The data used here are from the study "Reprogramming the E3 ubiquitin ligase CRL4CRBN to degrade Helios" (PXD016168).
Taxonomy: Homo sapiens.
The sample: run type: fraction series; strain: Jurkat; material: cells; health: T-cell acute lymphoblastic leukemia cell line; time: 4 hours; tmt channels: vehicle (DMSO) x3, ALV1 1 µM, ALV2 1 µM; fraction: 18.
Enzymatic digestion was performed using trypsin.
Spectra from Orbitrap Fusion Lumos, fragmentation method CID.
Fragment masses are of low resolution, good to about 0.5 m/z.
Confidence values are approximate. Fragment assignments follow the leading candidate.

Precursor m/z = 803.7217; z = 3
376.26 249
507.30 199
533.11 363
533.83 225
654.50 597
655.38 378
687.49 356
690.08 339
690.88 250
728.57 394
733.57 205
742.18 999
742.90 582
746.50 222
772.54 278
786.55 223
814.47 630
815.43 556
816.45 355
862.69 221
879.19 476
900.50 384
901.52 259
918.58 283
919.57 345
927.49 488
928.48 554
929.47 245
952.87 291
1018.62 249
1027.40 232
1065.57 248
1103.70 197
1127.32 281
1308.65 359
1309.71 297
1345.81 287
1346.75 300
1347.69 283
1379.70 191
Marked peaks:
* 376.26 = y(4)
* 507.30 = y(5)
* 814.47 = y(7)
* 927.49 = y(8)
* 533.11 = y(9)++
* 690.08 = y(13)++
* 687.49 = b(4)
* 918.58 = b(7)
* 1345.81 = b(12)
* 742.18 = b(13)++
* 654.50 = y(6) or y(12)++
* 746.50 = y(14)++ or a(5)
* 1346.75 = b(12) iso1
Possible sequences:
  (tmt)-QSIESGSIAGGEHLC(cam)FMGSGR	0.90
Formula: C97[13C]4H162N29[15N]O34S2
Error: +0.7 ppm
Bond coverage: 8 of 20
Protein match: TBC1 domain family member 23 (TBC1D23, Q9NUY8)
Location: 385-405
Species: Homo sapiens
Observed mass: 2408.143 Da
Order taken from the database: Q1-E4, S5-S7, A9-E12, C15-F16, G18-R21